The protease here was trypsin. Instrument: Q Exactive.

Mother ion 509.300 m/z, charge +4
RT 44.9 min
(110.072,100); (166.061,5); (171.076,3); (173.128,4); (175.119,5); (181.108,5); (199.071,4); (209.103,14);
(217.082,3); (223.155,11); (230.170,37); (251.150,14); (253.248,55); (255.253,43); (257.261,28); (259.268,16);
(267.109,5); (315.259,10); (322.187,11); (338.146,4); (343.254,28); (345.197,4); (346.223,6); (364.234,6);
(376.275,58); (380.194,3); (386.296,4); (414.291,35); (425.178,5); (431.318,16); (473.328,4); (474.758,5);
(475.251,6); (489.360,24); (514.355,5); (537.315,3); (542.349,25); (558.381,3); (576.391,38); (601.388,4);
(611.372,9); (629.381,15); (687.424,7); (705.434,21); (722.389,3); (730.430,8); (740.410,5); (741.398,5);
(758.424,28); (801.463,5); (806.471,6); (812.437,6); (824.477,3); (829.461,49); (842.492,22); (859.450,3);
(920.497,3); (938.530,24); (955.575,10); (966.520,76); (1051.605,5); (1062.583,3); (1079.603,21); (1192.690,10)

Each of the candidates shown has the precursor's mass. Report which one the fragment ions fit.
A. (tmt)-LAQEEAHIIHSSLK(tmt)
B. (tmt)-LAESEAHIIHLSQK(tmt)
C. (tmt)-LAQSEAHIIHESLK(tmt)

The answer is C. b and y ions that find a matching peak: 6 for A, 3 for B and 15 for C.

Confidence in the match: almost certain
Fragment assignments: {"imm H": 110.072, "internal-AH-CO": 181.108, "internal-SE-H2O": 199.071, "internal-AH": 209.103, "internal-SE": 217.082, "internal-HI-CO": 223.155, "cleaved tag": 230.170, "internal-HI": 251.150, "internal-HE": 267.109, "a1": 315.259, "internal-AHI": 322.187, "internal-EAH": 338.146, "b1": 343.254, "internal-HII": 364.234, "y1": 376.275, "internal-IHE": 380.194, "a2": 386.296, "b2": 414.291, "internal-SEAH": 425.178, "b7-H2O²⁺": 474.758, "b7-NH3²⁺": 475.251, "y2": 489.360, "a3": 514.355, "b3": 542.349, "y3-H2O": 558.381, "y3": 576.391, "a4": 601.388, "b4-H2O": 611.372, "b4": 629.381, "y4-H2O": 687.424, "y4": 705.434, "a5": 730.430, "b5-H2O": 740.410, "b5-NH3": 741.398, "b5": 758.424, "a6": 801.463, "b6-NH3": 812.437, "y5-H2O": 824.477, "b6": 829.461, "y5": 842.492, "a7": 938.530, "y6": 955.575, "b7": 966.520, "a8": 1051.605, "b8-NH3": 1062.583, "b8": 1079.603, "b9": 1192.690}